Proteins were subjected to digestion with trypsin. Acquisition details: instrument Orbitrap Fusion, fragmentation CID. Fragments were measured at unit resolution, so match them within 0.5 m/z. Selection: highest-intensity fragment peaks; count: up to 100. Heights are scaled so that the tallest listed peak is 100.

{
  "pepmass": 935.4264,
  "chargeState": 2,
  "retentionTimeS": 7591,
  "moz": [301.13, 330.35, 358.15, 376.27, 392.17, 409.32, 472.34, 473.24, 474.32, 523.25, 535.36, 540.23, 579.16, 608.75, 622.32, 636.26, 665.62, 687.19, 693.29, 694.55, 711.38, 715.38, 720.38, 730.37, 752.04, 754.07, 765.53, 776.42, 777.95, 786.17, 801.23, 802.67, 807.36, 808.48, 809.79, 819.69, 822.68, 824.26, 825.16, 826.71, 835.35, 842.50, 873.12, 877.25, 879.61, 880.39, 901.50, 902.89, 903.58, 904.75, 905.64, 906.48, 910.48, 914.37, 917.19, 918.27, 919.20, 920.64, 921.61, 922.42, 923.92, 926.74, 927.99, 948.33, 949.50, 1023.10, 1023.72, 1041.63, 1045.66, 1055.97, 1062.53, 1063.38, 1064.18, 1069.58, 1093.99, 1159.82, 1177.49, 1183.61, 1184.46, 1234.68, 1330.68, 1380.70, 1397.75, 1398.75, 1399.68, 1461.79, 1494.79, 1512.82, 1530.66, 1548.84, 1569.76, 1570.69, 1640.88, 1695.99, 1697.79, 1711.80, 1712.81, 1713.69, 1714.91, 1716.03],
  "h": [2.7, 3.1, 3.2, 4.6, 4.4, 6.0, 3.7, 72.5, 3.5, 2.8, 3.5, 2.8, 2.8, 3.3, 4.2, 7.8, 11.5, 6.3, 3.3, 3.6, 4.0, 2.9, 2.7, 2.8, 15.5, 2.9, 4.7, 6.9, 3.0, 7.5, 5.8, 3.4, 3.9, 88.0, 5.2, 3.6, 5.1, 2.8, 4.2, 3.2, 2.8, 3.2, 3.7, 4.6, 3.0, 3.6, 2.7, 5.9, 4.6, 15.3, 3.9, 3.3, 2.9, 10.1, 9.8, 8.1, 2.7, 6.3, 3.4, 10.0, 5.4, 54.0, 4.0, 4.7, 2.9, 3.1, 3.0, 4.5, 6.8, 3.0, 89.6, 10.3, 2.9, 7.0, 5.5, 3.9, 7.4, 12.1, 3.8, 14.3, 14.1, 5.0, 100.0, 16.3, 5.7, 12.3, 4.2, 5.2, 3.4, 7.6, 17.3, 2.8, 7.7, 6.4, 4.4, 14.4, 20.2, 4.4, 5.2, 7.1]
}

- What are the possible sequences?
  {"(+229.16)-AGDYGDNFNFMSFR": "high"}

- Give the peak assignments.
  330.35: a2 | 409.32: y3 | 473.24: b3 | 474.32: b3 isotope | 540.23: y4 | 665.62: a5 | 693.29: b5 | 808.48: b6 | 922.42: b7 | 926.74: precursor-H2O++ | 1062.53: y8 | 1063.38: y8 isotope | 1069.58: b8 | 1177.49: y9 | 1183.61: b9 | 1184.46: b9 isotope | 1234.68: y10 | 1330.68: b10 | 1380.70: y11-NH3 | 1397.75: y11 | 1398.75: y11 isotope | 1461.79: b11 | 1494.79: y12-H2O | 1512.82: y12 | 1530.66: b12-H2O | 1548.84: b12 | 1569.76: y13 | 1570.69: y13 isotope | 1695.99: b13

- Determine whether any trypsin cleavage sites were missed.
  No site was missed.

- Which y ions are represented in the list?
  y3, y4, y8, y9, y10, y11, y12 and y13.

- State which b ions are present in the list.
  b3, b5, b6, b7, b8, b9, b10, b11, b12 and b13.